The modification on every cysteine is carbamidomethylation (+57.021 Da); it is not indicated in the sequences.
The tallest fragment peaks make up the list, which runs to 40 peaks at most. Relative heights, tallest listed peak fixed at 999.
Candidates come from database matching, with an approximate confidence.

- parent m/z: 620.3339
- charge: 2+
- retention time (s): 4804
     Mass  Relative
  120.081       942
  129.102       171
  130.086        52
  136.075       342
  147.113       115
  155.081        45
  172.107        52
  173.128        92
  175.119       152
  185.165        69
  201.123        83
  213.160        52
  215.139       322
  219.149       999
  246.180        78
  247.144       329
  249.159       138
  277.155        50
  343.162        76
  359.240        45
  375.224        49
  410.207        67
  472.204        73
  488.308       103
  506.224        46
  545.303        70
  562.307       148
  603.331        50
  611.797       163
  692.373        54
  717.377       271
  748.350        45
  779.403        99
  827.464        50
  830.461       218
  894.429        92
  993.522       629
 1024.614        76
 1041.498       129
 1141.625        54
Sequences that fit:
1. FVYLNDLEVK	0.99
Modifications: none
Formula: C59H90N12O17
Theoretical neutral mass: 1238.6547 Da
Error: -1.2 ppm
Intensity explained: 72%
Order not fixed by the main ion series: F1-V2
Peak annotations: imm. F 120.081, y1-H2O 129.102, y1-NH3 130.086, imm. Y 136.075, y1 147.113, a2 219.149, y2 246.180, b2 247.144, internal YL-CO 249.159, internal YL 277.155, internal LND 343.162, y3 375.224, b3 410.207, internal NDLE 472.204, y4 488.308, internal YLND 506.224, y5 603.331, y6 717.377, y7 830.461, y8 993.522

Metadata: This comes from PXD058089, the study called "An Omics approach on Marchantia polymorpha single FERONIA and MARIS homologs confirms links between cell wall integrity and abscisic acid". Taxonomy: Marchantia polymorpha. The sample: run type: fraction series; material: thallus with rhizoids; pooled conditions: Tak-1, Tak-2, Mpfer-1, Mpmri-1; extract: strong cation exchange fractionation; fraction: SCX fraction 6. Digestion was done with trypsin. Measured on Q Exactive Plus (HCD).